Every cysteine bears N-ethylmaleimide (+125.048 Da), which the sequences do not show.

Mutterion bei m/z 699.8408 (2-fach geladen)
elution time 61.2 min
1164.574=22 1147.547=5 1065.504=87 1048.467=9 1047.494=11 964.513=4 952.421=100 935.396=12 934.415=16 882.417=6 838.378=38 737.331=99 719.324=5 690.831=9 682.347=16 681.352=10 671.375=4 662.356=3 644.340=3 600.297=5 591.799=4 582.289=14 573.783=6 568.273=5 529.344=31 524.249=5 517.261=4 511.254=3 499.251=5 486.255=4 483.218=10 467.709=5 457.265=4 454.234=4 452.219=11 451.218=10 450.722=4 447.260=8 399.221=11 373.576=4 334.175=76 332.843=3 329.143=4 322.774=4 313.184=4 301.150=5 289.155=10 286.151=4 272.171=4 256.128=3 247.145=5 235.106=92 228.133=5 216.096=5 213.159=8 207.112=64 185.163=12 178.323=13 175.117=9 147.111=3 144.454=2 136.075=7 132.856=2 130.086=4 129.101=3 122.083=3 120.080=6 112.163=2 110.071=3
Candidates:
* SFVINTPGMSSMK, very high
PTMs: none
Calculated monoisotopic mass: 1397.6683 Da
Intensity explained: 75%
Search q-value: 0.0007
Observed mass: 1397.667 Da
Residues whose order the peaks leave open: S1-F2, P7-M9, S10-M12
Ion assignments: 120.080 immonium F, 129.101 y1-H2O, 130.086 y1-NH3, 147.111 y1, 185.163 VI-CO internal, 207.112 a2, 213.159 VI internal, 216.096 NT internal, 228.133 IN internal, 235.106 b2, 247.145 FV internal, 256.128 TPG internal, 334.175 b3, 447.260 b4, 452.219 y4, 467.709 y9-H2O 2+, 524.249 y10-H2O 2+, 573.783 y11-H2O 2+, 644.340 b6-H2O, 662.356 b6, 690.831 prec-H2O 2+, 719.324 y7-H2O, 737.331 y7, 838.378 y8, 934.415 y9-H2O, 935.396 y9-NH3, 952.421 y9, 1047.494 y10-H2O, 1048.467 y10-NH3, 1065.504 y10, 1147.547 y11-NH3, 1164.574 y11

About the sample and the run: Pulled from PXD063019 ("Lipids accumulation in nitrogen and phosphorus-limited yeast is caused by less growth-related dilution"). Species in the dataset: Yarrowia lipolytica and Rhodotorula toruloides. The sample: strain: IFO0880; material: cells; method: label-free data-dependent acquisition, Orbitrap Fusion Lumos. Proteins were cut into peptides with trypsin. Fragmentation by HCD.